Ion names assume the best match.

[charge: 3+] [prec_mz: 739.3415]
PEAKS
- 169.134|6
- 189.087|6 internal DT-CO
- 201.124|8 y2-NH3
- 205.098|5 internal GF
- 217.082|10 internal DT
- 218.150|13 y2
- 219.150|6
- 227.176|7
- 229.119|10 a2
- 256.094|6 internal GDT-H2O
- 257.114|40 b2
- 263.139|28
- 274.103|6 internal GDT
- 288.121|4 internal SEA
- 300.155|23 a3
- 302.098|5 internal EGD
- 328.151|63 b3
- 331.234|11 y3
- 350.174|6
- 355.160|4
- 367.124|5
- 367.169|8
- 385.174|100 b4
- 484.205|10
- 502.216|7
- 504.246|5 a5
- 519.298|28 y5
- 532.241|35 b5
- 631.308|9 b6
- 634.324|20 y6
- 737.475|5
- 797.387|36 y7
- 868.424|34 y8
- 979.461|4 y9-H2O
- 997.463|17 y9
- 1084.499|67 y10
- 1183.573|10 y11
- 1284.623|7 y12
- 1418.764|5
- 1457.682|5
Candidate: [+27.9949]-IDAGFVEGDTVSEAYDGMIAK [very likely, 90%]
Mods: formylation on the N-terminus | Monoisotopic mass: 2214.9991 Da | Error: +1.6 ppm | Matched intensity: 85% | Protein: Uncharacterized protein (SMACR_01282, A0A8S8ZXI4) | Location: 424-444 | Protein's organism: Sordaria macrospora | Neutral mass: 2215.003 Da | Stretches of unproven order: I1-D2, E7-D9, G17-M18, A20-K21

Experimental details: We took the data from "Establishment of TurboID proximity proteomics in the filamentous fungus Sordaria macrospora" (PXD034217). Sampled organism(s): Sordaria macrospora. Proteolytic enzyme: trypsin. The spectra were recorded on Q Exactive HF. Fragments with a clear isotope pattern were recalculated as singly charged ions.